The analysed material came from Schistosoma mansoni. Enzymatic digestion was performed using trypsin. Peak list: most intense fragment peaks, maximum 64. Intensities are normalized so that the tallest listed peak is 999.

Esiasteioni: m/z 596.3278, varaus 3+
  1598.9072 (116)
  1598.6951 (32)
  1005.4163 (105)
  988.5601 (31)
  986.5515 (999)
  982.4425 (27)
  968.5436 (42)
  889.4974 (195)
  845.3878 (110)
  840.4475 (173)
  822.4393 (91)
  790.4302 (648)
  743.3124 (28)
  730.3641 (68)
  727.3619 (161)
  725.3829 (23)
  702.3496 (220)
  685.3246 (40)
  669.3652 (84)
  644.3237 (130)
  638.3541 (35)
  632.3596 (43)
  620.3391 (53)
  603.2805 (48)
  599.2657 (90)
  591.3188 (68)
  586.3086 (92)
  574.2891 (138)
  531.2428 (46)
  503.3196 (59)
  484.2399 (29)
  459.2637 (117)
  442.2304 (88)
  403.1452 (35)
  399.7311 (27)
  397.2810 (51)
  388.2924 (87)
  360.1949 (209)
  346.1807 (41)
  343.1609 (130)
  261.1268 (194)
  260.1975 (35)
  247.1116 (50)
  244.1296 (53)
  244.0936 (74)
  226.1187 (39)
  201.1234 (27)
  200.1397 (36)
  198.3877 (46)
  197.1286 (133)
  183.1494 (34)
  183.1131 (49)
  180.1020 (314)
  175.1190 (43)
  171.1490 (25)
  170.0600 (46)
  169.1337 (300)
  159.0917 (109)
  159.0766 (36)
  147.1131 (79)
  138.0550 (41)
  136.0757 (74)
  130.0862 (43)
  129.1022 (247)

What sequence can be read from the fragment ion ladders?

Neutral mass 1785.962 Da (precursor m/z 596.3278, 3+).

The y ladder begins at 19.018 (water plus a proton) and is read from the C-terminus:
y1 147.1131: +128.0953 = K
y2 260.1975: +113.0844 = L/I
y3 388.2924: +128.0949 = K
y4 503.3196: +115.0272 = D
y5 632.3596: +129.0400 = E
y7 790.4302: +158.0706 = possibly A + S, or G + T
y8 889.4974: +99.0672 = V
y9 986.5515: +97.0541 = P
Subtracting the last y ion from MH+: 800.42 = residues not identified by this step

b series, read from the N-terminus, starting from a proton (1.007):
b2 261.1268: +260.1195 = possibly L/I + M(+15.99), or P + Y
b3 360.1949: +99.0681 = V
b4 459.2637: +99.0688 = V
b5 574.2891: +115.0254 = D
b6 702.3496: +128.0605 = Q

Between the cleavages of b 702.3496 and y 986.5515, by the precursor mass: 99.08 = V

These singly charged ions give only part of the sequence: {260.1195}VVDQVPV{158.0706}EDKLK. Each L may be isoleucine.

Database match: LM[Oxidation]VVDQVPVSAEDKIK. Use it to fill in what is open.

LM[Oxidation] accounts for the 260.1195 gap (calc. 260.119).
SA accounts for the 158.0706 gap (calc. 158.069).
Its calculated mass is 1785.955 Da, and the precursor gives 1785.962.

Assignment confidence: 0.99
What each peak is:
  986.5515 y9
  790.4302 y7
  129.1022 y1-H2O
  702.3496 b6
  360.1949 b3
  889.4974 y8
  261.1268 b2
  574.2891 b5
  197.1286 b2-CH4SO
  343.1609 internal VDQ
  459.2637 b4
  599.2657 internal PVSAED
  442.2304 internal VVDQ
  388.2924 y3
  147.1131 y1
  244.0936 internal DQ
  503.3196 y4
  244.1296 internal DK
  247.1116 internal M[Oxidation]V
  632.3596 y5
  130.0862 y1-NH3
  968.5436 y9-H2O
  346.1807 internal M[Oxidation]VV
  685.3246 b6-NH3
  159.0766 internal SA
  638.3541 b6-CH4SO
  260.1975 y2
  403.1452 internal SAED
  484.2399 internal PVSAE